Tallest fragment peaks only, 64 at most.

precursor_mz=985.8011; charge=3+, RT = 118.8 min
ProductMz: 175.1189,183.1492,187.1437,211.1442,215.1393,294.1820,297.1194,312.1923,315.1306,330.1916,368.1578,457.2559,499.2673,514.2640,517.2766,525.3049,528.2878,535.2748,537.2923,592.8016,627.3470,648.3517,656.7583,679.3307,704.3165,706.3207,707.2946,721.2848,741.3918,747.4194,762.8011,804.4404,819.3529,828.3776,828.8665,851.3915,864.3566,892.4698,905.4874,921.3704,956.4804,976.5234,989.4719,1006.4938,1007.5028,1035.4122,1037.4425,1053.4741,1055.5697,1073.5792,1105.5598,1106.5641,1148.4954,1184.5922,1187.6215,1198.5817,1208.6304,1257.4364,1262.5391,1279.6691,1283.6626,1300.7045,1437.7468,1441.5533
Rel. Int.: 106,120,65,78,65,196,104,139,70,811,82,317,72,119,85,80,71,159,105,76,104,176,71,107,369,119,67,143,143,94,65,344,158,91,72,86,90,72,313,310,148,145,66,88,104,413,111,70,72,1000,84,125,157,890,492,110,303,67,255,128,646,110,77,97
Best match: LADGEEVHGEC[Carbamidomethyl]DELTINPATGVLTVC[Carbamidomethyl]R (99%)
Chemical formula: C122H199N35O46S2
Theoretical neutral mass: 2954.3750 Da
Precursor error: +2.2 ppm
Bond coverage: 12 of 26
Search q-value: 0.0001
Organism: Mycobacterium tuberculosis
Neutral mass: 2954.381 Da
Stretches of unproven order: L1-H8, G9-D12, L14-T15, L23-C26
Interpreted peaks: y1 = 175.1189; y10-H2O++ = 528.2878; y10++ = 537.2923; y5 = 648.3517; b12++ = 656.7583; b13++ = 721.2848; y6 = 747.4194; y7 = 804.4404; b8 = 851.3915; y8 = 905.4874; y9 = 976.5234; y10-H2O = 1055.5697; y10 = 1073.5792; y11 = 1187.6215; y12 = 1300.7045; b13 = 1441.5533
Probably co-isolated: RLEDINSQLDVPITVNINGC[Carbamidomethyl]PNSC[Carbamidomethyl]AR, 3+, precursor 985.82. Ions: b4 = 514.2640; b5 = 627.3470; y6 = 704.3165; b6 = 741.3918; y8 = 921.3704; b8 = 956.4804; y9 = 1035.4122; y10 = 1148.4954; b10 = 1184.5922; y11 = 1262.5391; b11 = 1283.6626

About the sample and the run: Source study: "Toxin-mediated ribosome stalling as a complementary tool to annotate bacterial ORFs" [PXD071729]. The sample material stems from Mycobacterium tuberculosis H37Rv. The peptides come from proteins digested with trypsin. The instrument was Orbitrap Eclipse.